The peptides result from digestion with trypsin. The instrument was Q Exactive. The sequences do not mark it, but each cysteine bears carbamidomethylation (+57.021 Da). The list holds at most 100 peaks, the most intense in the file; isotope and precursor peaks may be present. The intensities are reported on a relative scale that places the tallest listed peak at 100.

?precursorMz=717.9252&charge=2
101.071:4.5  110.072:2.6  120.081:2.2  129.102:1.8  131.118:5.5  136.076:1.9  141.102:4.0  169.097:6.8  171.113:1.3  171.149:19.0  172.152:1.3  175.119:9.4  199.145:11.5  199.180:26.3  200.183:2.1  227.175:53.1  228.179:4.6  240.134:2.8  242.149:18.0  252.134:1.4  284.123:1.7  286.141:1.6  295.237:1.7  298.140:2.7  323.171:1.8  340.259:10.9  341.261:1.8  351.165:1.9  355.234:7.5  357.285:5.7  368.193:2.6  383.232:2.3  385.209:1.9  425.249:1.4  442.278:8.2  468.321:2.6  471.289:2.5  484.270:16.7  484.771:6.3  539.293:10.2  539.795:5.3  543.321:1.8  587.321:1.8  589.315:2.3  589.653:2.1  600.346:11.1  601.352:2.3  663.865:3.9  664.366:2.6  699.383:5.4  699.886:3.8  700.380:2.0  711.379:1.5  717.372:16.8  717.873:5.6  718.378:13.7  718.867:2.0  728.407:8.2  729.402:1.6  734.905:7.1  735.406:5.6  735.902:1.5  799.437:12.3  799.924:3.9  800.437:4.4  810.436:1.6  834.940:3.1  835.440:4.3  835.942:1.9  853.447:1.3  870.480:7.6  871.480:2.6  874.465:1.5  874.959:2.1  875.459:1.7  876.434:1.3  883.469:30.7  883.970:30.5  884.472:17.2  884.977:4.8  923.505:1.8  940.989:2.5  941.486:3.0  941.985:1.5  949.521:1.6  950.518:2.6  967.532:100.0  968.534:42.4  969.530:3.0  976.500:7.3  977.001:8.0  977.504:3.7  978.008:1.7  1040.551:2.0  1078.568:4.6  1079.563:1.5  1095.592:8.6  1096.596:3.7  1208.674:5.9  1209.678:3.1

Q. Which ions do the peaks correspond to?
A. 175.12 = y1 +R | 442.28 = y4 +PAV | 543.32 = y5 +T | 600.35 = y6 +G | 728.41 = y7 +Q | 799.44 = y8 +A | 870.48 = y9 +A | 967.53 = y10 +P | 484.27 = y10(2+) | 1095.59 = y11 +Q | 1208.67 = y12 +L | 227.18 = b2 +IL | 340.26 = b3 +L | 468.32 = b4 +Q | 425.25 = y4-17 | 711.38 = y7-17 | 853.45 = y9-17 | 949.52 = y10-18 | 1078.57 = y11-17 | 539.29 = y11-18(2+) | 199.18 = a2 | 141.10 = internal-PA-28 | 169.10 = internal-PA | 171.11 = internal-AV | 240.13 = internal-PAA | 242.15 = internal-LQ | 355.23 = internal-LLQ | 368.19 = internal-QPAA | 101.07 = immonium Q | 200.18 = a2 iso1 | 228.18 = b2 iso1 | 341.26 = b3 iso1 | 484.77 = y10(2+) iso1 | 539.80 = y11-18(2+) iso1 | 601.35 = y6 iso1 | 800.44 = y8 iso1 | 871.48 = y9 iso1 | 968.53 = y10 iso1 | 969.53 = y10 iso2 | 1079.56 = y11-17 iso1 | 1096.60 = y11 iso1 | 1209.68 = y12 iso1

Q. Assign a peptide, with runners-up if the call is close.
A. ILLQPAAQGTPAVR
Match confidence: very high

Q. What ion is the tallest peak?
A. m/z 967.532, ion y10, the last 10 residues (PAAQGTPAVR), charge 1+.

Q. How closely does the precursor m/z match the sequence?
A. The m/z should be 717.9250 in theory, so the error is +0.3 ppm.

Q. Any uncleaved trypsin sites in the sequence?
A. No.